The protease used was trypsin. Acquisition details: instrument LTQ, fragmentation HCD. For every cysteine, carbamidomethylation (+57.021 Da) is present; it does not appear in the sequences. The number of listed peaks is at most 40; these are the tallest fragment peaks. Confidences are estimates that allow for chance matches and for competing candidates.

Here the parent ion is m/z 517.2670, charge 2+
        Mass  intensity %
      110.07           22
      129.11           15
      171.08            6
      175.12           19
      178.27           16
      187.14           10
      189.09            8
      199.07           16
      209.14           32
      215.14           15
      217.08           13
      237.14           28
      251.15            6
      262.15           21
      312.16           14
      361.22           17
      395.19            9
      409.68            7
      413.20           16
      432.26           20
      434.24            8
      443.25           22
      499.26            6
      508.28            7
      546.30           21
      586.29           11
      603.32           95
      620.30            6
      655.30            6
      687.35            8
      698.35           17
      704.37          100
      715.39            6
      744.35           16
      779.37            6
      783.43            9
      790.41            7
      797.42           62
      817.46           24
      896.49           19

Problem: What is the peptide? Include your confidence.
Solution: ESLTGNAVSR [near certain]

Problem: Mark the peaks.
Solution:
m/z 175.12: y1
m/z 187.14: internal-LT-CO
m/z 189.09: a2
m/z 199.07: b2-H2O
m/z 215.14: internal-LT
m/z 217.08: b2
m/z 262.15: y2
m/z 312.16: b3-H2O
m/z 361.22: y3
m/z 413.20: b4-H2O
m/z 432.26: y4
m/z 546.30: y5
m/z 586.29: y6-NH3
m/z 603.32: y6
m/z 655.30: b7-H2O
m/z 687.35: y7-NH3
m/z 704.37: y7
m/z 817.46: y8

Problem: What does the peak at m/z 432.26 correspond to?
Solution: m/z 432.26 is labelled y4, which refers to the last 4 residues (AVSR), charge 1+.

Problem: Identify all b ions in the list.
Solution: b2.

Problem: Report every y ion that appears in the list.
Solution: y1, y2, y3, y4, y5, y6, y7 and y8.